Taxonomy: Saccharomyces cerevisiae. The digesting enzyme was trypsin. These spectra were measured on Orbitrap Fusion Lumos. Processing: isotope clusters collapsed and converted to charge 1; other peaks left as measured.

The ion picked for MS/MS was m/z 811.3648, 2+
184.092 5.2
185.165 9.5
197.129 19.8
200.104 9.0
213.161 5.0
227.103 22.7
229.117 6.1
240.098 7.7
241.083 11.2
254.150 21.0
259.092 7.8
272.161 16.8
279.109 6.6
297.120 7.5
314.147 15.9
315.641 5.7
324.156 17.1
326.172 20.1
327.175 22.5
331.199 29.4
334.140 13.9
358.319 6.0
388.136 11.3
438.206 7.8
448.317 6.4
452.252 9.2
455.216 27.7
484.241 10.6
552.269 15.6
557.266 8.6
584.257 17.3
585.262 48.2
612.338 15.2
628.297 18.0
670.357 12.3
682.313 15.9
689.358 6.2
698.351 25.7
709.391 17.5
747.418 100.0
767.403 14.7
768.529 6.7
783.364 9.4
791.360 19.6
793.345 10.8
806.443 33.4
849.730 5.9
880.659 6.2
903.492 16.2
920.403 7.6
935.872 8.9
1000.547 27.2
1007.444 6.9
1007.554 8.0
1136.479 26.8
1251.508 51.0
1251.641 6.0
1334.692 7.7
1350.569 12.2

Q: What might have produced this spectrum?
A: GLTVDSEEYGSSSYK
ID confidence: 0.99
Also possible: none

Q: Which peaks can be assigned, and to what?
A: y4 484.241, y6 628.297, y7 791.360, y8 920.403, y10 1136.479, y11 1251.508, y12 1350.569, b3 272.161, b3-H2O 254.150

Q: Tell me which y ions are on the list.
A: y4, y6, y7, y8, y10, y11 and y12.